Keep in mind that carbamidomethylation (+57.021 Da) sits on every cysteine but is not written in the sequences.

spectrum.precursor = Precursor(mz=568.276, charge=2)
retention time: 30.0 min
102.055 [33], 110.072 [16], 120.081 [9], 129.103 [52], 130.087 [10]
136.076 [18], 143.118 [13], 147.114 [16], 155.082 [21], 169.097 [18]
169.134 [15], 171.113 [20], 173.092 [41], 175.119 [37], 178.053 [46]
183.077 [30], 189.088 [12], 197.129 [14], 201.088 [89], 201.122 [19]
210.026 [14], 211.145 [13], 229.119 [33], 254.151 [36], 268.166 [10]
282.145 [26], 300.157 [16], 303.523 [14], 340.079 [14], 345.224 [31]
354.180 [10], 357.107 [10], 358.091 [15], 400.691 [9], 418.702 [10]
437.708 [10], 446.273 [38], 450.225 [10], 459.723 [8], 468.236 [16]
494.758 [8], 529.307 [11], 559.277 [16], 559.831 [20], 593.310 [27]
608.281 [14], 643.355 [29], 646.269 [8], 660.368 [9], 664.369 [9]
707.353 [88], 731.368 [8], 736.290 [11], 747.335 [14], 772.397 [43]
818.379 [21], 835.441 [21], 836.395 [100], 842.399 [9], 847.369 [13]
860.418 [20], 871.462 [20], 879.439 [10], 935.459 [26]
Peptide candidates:
1) EAVENM(+15.99)TGLR 0.99
PTMs: oxidation on M6 | Monoisotopic mass: 1134.5339 Da | Explained intensity: 56% | Backbone bonds with an ion: 7 of 9 | From protein: Alkaline shock protein 23 (KB449_15870, A0ABT6THZ8) | Measured neutral mass: 1134.537 Da | Order taken from the database: E1-A2, G8-L9
Peak annotations: 175.119 (y1) | 345.224 (y3) | 446.273 (y4) | 593.310 (y5) | 707.353 (y6) | 354.180 (y6(2+)) | 836.395 (y7) | 418.702 (y7(2+)) | 935.459 (y8) | 468.236 (y8(2+)) | 201.088 (b2) | 300.157 (b3) | 643.355 (y6-CH4SO) | 772.397 (y7-CH4SO) | 818.379 (y7-H2O) | 871.462 (y8-CH4SO) | 459.723 (y8-NH3(2+)) | 183.077 (b2-H2O) | 282.145 (b3-H2O) | 102.055 (a1) | 173.092 (a2) | 143.118 (internal AV-CO) | 171.113 (internal AV) | 229.119 (internal VE)

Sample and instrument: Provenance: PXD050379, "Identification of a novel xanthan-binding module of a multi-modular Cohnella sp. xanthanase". Sample species: Cohnella sp. Proteins were digested with trypsin. Note that the data were acquired on Q Exactive HF with HCD fragmentation.